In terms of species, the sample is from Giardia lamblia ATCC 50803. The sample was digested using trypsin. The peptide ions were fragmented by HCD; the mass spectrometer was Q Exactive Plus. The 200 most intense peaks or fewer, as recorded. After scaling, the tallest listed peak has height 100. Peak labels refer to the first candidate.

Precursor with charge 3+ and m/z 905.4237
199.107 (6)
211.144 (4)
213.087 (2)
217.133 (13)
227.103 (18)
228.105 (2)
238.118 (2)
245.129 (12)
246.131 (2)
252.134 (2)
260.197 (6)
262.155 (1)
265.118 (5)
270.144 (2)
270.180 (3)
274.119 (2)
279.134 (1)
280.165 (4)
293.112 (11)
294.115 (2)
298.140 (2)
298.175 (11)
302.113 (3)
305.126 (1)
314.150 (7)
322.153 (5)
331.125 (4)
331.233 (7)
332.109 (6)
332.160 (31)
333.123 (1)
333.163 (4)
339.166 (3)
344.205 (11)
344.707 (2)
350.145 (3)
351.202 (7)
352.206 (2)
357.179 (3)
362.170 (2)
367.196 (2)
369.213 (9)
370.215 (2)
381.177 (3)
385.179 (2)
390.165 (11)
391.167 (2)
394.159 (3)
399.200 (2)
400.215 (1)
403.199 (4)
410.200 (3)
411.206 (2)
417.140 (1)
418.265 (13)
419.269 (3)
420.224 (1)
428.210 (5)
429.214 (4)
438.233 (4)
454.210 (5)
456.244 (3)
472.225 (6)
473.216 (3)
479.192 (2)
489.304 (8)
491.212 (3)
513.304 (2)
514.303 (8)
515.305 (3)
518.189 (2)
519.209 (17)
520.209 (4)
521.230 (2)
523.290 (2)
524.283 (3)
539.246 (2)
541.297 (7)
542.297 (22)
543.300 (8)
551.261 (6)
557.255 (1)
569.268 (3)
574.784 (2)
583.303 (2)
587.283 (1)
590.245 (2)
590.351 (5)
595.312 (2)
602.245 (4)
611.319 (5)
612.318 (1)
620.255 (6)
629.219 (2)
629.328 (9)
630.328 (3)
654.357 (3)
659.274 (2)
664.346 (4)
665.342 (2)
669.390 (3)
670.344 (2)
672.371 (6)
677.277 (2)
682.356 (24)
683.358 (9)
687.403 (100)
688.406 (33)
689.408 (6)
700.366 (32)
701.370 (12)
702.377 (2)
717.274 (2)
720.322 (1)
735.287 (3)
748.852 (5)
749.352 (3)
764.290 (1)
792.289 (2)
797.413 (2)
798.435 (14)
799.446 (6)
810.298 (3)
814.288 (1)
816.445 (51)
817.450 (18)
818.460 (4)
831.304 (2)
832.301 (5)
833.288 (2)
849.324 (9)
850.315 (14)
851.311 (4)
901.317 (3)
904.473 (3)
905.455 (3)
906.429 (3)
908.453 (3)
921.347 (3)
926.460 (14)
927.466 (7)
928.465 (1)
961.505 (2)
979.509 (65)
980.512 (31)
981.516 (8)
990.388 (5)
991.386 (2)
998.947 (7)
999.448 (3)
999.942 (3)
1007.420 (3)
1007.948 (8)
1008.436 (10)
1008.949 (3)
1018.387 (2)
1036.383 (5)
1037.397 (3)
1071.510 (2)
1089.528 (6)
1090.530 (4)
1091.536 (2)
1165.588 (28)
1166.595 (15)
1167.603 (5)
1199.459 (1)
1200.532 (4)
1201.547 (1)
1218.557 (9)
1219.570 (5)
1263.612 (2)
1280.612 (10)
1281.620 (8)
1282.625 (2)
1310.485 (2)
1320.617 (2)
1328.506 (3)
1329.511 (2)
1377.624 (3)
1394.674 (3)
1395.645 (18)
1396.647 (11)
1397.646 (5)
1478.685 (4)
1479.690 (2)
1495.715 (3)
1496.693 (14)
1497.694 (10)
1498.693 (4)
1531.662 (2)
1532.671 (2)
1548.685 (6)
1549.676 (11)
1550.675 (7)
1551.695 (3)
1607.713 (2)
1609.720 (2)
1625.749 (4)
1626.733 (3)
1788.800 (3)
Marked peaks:
* 687.40 = y7
* 979.51 = y9
* 816.45 = y8
* 688.41 = y7 isotope
* 700.37 = b7
* 980.51 = y9 isotope
* 332.16 = b3
* 1165.59 = y10
* 682.36 = b7-H2O
* 542.30 = b5
* 1395.65 = y12
* 227.10 = int. PE
* 817.45 = y8 isotope
* 519.21 = int. PEYE
* 1166.60 = y10 isotope
* 926.46 = b9
* 798.44 = y8-H2O
* 1496.69 = y13
* 217.13 = a2
* 418.27 = y4
* 245.13 = b2
* 701.37 = b7 isotope
* 298.18 = int. SPI
* 390.17 = int. PEY
* 344.21 = y7++
* 1549.68 = b14
* 293.11 = int. EY
* 1396.65 = y12 isotope
* 1280.61 = y11
* 1497.69 = y13 isotope
* 629.33 = b6
* 1218.56 = b11
* 369.21 = int. PISA
* 683.36 = b7-H2O isotope
* 1281.62 = y11 isotope
* 1007.95 = y17++
* 514.30 = a5
* 981.52 = y9 2nd isotope
* 489.30 = y5
* 543.30 = b5 isotope
* 1550.68 = b14 isotope
* 331.23 = y3
* 927.47 = b9 isotope
* 314.15 = b3-H2O
* 541.30 = int. PTASAL
* 998.95 = y17-H2O++
* 689.41 = y7 2nd isotope
* 1089.53 = b10
* 672.37 = a7
* 260.20 = y2
* 199.11 = int. PT
* 332.11 = int. TN[Deamidated]D
* 620.26 = int. PEYET
* 265.12 = int. EY-CO
* 611.32 = b6-H2O
* 1397.65 = y12 2nd isotope
* 748.85 = y13++
* 1167.60 = y10 2nd isotope
* 590.35 = y6
* 1219.57 = b11 isotope
* 211.14 = int. PI
* 1090.53 = b10 isotope
* 280.17 = int. SPI-H2O
* 333.16 = b3 isotope
* 1498.69 = y13 2nd isotope
* 1478.69 = y13-H2O
* 818.46 = y8 2nd isotope
* 520.21 = int. PEYE isotope
* 669.39 = y7-H2O
* 735.29 = int. PEYETN[Deamidated]
* 491.21 = int. YEPT
* 908.45 = b9-H2O
* 394.16 = int. YET
* 515.31 = a5 isotope
* 357.18 = int. PTAS
* 1377.62 = y12-H2O
* 999.45 = y17-H2O++ isotope
* 630.33 = b6 isotope
* 749.35 = y13++ isotope
* 524.28 = b5-H2O
* 1788.80 = y15
* 302.11 = int. DW
* 999.94 = y17-H2O++ 2nd isotope
* 419.27 = y4 isotope
* 1282.63 = y11 2nd isotope
* 294.12 = int. EY isotope
* 252.13 = int. PTA-H2O
* 246.13 = b2 isotope
* 270.14 = int. PTA
* 479.19 = int. WYE
* 574.78 = y10-NH3++
* 595.31 = int. PISAPE
* 1071.51 = b10-H2O
* 391.17 = int. PEY isotope
* 1532.67 = b14-H2O isotope
* 961.51 = y9-H2O
* 1091.54 = b10 2nd isotope
* 1479.69 = y13-H2O isotope
* 298.14 = int. APE
* 518.19 = int. TN[Deamidated]DW
* 1531.66 = b14-H2O
* 583.30 = y10++
* 274.12 = int. DW-CO
* 797.41 = b8
* 1607.71 = y14-H2O
* 344.71 = y7++ isotope
* 228.11 = int. PE isotope
* 370.22 = int. PISA isotope
* 702.38 = b7 2nd isotope
* 612.32 = b6-H2O isotope
* 400.22 = y8-NH3++
* 928.47 = b9 2nd isotope
* 417.14 = int. N[Deamidated]DW
Candidates, best first:
1. PFSPISAPEYETN[Deamidated]DWYEPTASALK (0.99)
Mods: deamidation on N13
Molecular formula: C125H176N26O42
Theoretical neutral mass: 2713.2435 Da
Precursor error: +2.1 ppm
Matched intensity: 79%
Cleavages seen: 20 of 23
Observed mass: 2713.249 Da